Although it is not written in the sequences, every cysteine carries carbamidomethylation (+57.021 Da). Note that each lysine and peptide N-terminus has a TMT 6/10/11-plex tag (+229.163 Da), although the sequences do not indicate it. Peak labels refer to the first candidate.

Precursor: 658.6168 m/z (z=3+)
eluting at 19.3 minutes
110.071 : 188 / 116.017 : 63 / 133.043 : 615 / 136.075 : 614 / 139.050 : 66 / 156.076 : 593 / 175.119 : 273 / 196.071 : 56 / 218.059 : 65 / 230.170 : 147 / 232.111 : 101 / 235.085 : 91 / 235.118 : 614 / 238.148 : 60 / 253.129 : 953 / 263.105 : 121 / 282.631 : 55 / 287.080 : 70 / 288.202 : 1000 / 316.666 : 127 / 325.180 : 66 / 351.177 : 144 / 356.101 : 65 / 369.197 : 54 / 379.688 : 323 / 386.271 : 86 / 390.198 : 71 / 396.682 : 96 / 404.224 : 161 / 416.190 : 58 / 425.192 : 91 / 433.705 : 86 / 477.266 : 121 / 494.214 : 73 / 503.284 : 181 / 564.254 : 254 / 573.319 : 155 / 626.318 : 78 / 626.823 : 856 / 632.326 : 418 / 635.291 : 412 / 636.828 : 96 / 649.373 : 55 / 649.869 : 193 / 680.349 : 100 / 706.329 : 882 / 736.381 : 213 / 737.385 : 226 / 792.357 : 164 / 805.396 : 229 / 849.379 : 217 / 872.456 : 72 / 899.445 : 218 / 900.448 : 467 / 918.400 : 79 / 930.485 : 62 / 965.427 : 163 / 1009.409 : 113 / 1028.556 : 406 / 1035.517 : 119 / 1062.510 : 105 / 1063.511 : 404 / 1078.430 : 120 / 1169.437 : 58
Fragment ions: 175.119 y1+ +R | 404.224 y4+ +GTA | 564.254 y5+ +C | 282.631 y5++ | 635.291 y6+ +A | 706.329 y7+ +A | 805.396 y8+ +V | 965.427 y9+ +C | 390.198 b1+ +C | 503.284 b2+ +I | 632.326 b3+ +E | 792.357 b4+ +C | 849.379 b5+ +G | 1009.409 b6+ +C | 1169.437 b7+ +C | 133.043 imm C(cam) | 230.170 cleaved tag
Best candidate: CIECGCCVAACGTAR
Conf.: very high
Runners-up: nothing close
PTMs: only the fixed ones; Formula: C72[13C]4H129N24[15N]O26S5; Precursor mass error: +1.9 ppm; Matched intensity: 30%; From protein: Fumarate reductase iron-sulfur subunit (DQK91_19495, A0A6P1ZFC1); Position in protein: 150-164; Protein's organism: Oceanidesulfovibrio marinus; Measured neutral mass: 1972.829 Da; Residues the ladder does not order: G12-A14

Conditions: The sample comes from Oceanidesulfovibrio marinus. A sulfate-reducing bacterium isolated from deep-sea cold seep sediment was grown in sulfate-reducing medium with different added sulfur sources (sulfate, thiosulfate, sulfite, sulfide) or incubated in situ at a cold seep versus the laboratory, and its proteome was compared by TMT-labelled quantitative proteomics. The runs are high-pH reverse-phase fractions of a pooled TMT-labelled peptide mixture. Proteolysis: trypsin. Acquired on Q Exactive Plus with HCD.